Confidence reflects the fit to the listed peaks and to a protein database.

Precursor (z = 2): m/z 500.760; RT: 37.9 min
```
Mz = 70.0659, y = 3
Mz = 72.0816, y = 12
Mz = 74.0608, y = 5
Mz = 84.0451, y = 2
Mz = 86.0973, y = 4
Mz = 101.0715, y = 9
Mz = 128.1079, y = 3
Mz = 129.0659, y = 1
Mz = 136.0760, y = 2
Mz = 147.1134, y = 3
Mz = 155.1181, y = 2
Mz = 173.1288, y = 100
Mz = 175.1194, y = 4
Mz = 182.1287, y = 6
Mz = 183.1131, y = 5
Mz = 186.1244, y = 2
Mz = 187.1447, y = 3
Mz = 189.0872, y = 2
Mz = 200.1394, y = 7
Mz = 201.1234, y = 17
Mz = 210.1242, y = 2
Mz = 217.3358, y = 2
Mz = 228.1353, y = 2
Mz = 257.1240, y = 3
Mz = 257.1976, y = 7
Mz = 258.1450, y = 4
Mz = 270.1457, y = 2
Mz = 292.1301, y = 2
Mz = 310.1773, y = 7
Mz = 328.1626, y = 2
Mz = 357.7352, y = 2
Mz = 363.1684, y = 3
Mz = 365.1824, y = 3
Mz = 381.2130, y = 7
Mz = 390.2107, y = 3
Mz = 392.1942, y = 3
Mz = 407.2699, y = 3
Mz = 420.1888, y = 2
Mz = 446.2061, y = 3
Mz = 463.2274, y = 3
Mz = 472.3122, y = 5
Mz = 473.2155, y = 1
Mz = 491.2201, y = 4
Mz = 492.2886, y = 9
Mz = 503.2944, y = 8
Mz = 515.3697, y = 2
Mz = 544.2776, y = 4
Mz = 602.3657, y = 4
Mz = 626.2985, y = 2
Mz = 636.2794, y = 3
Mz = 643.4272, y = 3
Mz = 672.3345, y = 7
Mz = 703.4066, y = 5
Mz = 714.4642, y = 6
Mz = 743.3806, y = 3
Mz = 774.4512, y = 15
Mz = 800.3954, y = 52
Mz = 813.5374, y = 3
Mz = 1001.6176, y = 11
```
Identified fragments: 72.08 = immonium V | 74.06 = a1 | 101.07 = int(GA-CO) | 129.07 = int(GA) | 136.08 = immonium Y | 147.11 = y1 | 173.13 = a2 | 183.11 = b2-H2O | 201.12 = b2 | 257.12 = int(GAGA) | 258.15 = b3 | 292.13 = int(GAY) | 310.18 = y2 | 328.16 = y6-NH3^2 | 363.17 = int(AGAY) | 381.21 = y3 | 544.28 = y4 | 672.33 = y6 | 743.38 = y7 | 800.40 = y8
Likeliest peptide: TVGAGAYAYK
Chance of being right: 99%
Theoretical neutral mass: 999.5025 Da; Intensity explained: 62%; Cleavages seen: 7 of 9; From protein: Apoptosis-inducing factor 1, mitochondrial (AIFM1, O95831); Location: 77-86; Species: Homo sapiens; Observed mass: 999.505 Da
Probable second peptide in the scan: QVATVIQSR (2+), giving 175.12 = y1 | 228.14 = b2 | 390.21 = y3 | 503.29 = y4 | 602.37 = y5 | 703.41 = y6 | 774.45 = y7

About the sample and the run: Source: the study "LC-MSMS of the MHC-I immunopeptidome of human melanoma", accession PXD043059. The sample analysed here came from Homo sapiens. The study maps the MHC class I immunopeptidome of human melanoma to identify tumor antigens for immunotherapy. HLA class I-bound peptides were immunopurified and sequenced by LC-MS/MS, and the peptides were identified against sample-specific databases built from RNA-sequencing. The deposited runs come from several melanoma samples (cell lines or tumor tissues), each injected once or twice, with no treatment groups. Sample details: extract: MHC class I immunoprecipitated peptides. Note that the peptides were measured with no protease digestion. Acquisition was done on orbitrap.